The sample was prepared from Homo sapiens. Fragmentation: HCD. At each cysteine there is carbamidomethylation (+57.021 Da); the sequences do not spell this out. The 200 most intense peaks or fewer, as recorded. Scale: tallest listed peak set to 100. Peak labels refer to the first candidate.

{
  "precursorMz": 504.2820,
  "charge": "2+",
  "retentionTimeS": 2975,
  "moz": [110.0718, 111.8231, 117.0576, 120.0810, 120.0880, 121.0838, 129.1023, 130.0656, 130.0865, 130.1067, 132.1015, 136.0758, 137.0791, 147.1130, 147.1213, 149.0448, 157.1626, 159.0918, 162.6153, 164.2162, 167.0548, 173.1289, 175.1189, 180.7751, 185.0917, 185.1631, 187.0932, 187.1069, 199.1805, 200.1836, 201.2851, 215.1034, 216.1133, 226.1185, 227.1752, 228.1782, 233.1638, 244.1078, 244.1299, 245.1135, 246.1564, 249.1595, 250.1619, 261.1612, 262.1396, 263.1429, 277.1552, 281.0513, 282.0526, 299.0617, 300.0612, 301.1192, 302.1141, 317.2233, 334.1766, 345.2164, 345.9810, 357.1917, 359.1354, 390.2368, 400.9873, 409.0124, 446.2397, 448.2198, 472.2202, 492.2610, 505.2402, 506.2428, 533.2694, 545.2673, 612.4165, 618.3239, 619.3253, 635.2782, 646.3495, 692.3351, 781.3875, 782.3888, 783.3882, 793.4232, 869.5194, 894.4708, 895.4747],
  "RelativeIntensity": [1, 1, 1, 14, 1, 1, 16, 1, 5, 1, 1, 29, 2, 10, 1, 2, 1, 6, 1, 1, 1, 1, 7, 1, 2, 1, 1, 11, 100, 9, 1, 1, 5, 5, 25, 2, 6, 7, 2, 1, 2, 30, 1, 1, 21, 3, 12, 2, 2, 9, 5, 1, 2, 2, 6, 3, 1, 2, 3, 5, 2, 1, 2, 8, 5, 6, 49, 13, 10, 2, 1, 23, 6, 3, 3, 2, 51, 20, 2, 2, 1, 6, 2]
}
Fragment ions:
147.1130 → y1
262.1396 → y2
448.2198 → y3
618.3239 → y5
781.3875 → y6
894.4708 → y7
227.1752 → b2
390.2368 → b3
129.1023 → y1-18
130.0865 → y1-17
244.1299 → y2-18
199.1805 → a2
216.1133 → int(GW-28)
244.1078 → int(GW)
249.1595 → int(LY-28)
277.1552 → int(LY)
302.1141 → int(WD)
334.1766 → int(YIG)
357.1917 → int(IGW)
359.1354 → int(GWD)
472.2202 → int(IGWD)
136.0758 → immonium Y
159.0918 → immonium W
130.1067 → y1-18 iso1
137.0791 → immonium Y iso1
200.1836 → a2 iso1
228.1782 → b2 iso1
245.1135 → int(GW) iso1
250.1619 → int(LY-28) iso1
263.1429 → y2 iso1
619.3253 → y5 iso1
782.3888 → y6 iso1
783.3882 → y6 iso2
895.4747 → y7 iso1
Sequence: LLYIGWDK (confidence 99%)
Modifications: none
Error: +0.7 ppm
Species: Homo sapiens